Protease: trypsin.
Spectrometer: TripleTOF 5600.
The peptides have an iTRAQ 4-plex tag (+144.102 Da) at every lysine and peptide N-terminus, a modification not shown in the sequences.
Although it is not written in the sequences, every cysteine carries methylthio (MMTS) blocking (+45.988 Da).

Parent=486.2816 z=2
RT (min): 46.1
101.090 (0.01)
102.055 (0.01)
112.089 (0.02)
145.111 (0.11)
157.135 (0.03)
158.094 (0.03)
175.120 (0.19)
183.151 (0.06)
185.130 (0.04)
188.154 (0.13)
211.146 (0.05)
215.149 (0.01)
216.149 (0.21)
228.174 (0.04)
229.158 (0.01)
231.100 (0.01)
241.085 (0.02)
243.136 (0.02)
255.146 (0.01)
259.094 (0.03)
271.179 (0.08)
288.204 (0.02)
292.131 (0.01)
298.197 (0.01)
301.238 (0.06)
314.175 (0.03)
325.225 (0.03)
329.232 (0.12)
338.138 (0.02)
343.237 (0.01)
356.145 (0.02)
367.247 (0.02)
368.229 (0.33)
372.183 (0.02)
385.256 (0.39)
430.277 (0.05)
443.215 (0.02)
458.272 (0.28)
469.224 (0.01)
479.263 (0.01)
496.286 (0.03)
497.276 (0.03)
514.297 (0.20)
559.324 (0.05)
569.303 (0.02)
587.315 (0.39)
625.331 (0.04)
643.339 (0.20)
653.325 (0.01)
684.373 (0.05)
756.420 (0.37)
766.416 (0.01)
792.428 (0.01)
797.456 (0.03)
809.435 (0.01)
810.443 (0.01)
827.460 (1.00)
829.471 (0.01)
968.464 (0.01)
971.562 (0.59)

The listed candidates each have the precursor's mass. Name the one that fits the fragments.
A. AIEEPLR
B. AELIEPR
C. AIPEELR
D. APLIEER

The answer is A, AIEEPLR. The number of matched b and y ions is 12 for A, 6 for B, 8 for C and 4 for D.

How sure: 0.99
Peak labels: Imm-E = 102.055; tag ion = 145.111; y1-NH3 = 158.094; y1 = 175.120; PL-CO internal = 183.151; a1 = 188.154; PL internal = 211.146; b1 = 216.149; EE-CO internal = 231.100; EE-H2O internal = 241.085; IE internal = 243.136; EE internal = 259.094; y2-NH3 = 271.179; y2 = 288.204; a2 = 301.238; b2 = 329.232; EEP-H2O internal = 338.138; EEP internal = 356.145; y3-H2O = 367.247; y3-NH3 = 368.229; y3 = 385.256; a3 = 430.277; b3 = 458.272; y4-H2O = 496.286; y4-NH3 = 497.276; y4 = 514.297; a4 = 559.324; b4-H2O = 569.303; b4 = 587.315; y5-H2O = 625.331; y5 = 643.339; b5 = 684.373; y6 = 756.420; b6 = 797.456; prec = 971.562